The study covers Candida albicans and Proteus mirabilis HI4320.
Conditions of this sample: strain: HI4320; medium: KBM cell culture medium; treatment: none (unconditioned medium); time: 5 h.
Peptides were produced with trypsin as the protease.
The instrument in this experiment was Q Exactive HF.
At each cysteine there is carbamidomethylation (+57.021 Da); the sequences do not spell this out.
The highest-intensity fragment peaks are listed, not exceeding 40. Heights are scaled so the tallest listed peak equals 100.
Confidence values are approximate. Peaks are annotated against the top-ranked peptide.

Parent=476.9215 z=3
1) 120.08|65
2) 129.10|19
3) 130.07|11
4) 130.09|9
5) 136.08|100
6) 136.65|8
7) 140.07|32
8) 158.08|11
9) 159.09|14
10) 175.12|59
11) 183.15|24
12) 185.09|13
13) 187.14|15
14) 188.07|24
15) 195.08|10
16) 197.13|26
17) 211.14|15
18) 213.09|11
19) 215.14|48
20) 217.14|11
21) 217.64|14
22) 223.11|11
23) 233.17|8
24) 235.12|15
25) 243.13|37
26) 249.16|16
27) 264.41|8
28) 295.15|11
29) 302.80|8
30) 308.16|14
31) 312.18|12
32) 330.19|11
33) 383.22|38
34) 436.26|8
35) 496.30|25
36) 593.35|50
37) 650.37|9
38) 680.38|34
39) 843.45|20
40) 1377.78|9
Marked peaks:
y1 +R	175.12
y2 +H	312.18
y3 +A	383.22
y4 +L	496.30
y5 +P	593.35
y6 +S	680.38
y7 +Y	843.45
y2-17	295.15
b2-18	213.09
internal-PL-28	183.15
internal-SP	185.09
internal-TL-28	187.14
internal-TL-18	197.13
internal-PL	211.14
internal-TL	215.14
internal-LE	243.13
immonium Y	136.08
Assignment: ETLEIYSPLAHR [99%]
Mods: none
Chemical formula: C64H101N17O20
Error: +1.3 ppm
Share of listed intensity explained: 61%
Bond coverage: 7 of 11
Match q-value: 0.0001
Source protein: guanosine-3',5'-bis(diphosphate) 3'-diphosphatase (spoT, B4EZA4)
Protein positions: 161-172
Taxon: Proteus mirabilis
Observed mass: 1427.743 Da
Residues the ladder does not order: E1-I5